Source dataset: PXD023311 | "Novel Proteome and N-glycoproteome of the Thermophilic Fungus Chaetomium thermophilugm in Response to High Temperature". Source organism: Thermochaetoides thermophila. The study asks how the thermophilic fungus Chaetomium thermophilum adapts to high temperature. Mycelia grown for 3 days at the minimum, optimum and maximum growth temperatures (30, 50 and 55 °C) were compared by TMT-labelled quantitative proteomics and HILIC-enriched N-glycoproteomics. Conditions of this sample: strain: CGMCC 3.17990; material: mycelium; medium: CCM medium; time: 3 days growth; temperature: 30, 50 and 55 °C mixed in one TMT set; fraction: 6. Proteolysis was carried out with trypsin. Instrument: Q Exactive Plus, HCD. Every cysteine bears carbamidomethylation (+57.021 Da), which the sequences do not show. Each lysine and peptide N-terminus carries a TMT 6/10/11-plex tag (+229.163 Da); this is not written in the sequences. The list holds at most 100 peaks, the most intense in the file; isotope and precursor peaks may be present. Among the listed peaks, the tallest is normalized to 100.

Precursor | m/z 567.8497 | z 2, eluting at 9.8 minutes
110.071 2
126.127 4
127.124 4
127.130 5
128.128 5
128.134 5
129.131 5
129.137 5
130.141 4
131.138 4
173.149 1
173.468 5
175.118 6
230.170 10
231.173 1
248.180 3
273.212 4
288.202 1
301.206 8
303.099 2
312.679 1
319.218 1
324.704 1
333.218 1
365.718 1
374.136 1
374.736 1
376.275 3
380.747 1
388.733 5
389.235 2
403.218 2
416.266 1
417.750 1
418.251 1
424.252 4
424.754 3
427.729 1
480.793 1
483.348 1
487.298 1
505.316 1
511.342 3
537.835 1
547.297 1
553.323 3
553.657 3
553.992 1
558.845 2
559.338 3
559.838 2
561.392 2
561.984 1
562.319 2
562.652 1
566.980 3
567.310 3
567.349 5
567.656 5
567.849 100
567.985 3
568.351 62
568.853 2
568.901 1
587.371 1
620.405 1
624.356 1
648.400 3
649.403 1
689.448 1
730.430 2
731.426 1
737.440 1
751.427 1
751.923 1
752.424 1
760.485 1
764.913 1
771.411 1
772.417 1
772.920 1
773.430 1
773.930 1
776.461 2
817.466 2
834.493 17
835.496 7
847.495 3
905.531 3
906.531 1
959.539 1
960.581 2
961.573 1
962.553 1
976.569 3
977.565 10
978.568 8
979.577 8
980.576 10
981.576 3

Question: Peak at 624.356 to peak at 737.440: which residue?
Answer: The observed gap, 113.084, agrees with the residue mass of leucine or isoleucine (L/I), 113.084.

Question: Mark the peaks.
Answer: [(175.12, "y1"), (288.20, "y2"), (487.30, "y4"), (624.36, "y5"), (312.68, "y5^2"), (737.44, "y6"), (834.49, "y7"), (417.75, "y7^2"), (301.21, "b1"), (511.34, "b3"), (648.40, "b4"), (324.70, "b4^2"), (776.46, "b5"), (388.73, "b5^2"), (847.50, "b6"), (424.25, "b6^2"), (960.58, "b7"), (480.79, "b7^2"), (817.47, "y7-NH3"), (273.21, "a1"), (483.35, "a3"), (620.41, "a4"), (558.85, "p-H2O^2"), (559.34, "p-NH3^2"), (567.85, "p^2"), (547.30, "PLHQA internal"), (110.07, "imm H"), (230.17, "intact tag"), (126.13, "reporter"), (127.12, "reporter"), (127.13, "reporter"), (128.13, "reporter"), (128.13, "reporter"), (129.13, "reporter"), (129.14, "reporter"), (130.14, "reporter"), (131.14, "reporter"), (231.17, "intact tag isotope"), (389.24, "b5^2 isotope"), (418.25, "y7^2 isotope"), (424.75, "b6^2 isotope"), (559.84, "p-NH3^2 isotope"), (568.35, "p^2 isotope"), (568.85, "p^2 2nd isotope"), (649.40, "b4 isotope"), (835.50, "y7 isotope")]

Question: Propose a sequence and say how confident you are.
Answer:
- APLHQALR, probability 99%

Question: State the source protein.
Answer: Uncharacterized protein (CTHT_0043610, G0S8W0, Chaetomium thermophilum), residues 33 to 40.

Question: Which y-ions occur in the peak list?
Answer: y1, y2, y4, y5, y6 and y7.

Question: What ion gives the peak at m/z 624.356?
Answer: m/z 624.356 is identified as y5, representing the last 5 residues (HQALR), charge 1+.

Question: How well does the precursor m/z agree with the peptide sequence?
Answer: Calculated m/z 567.8509 implies an error of -2.1 ppm.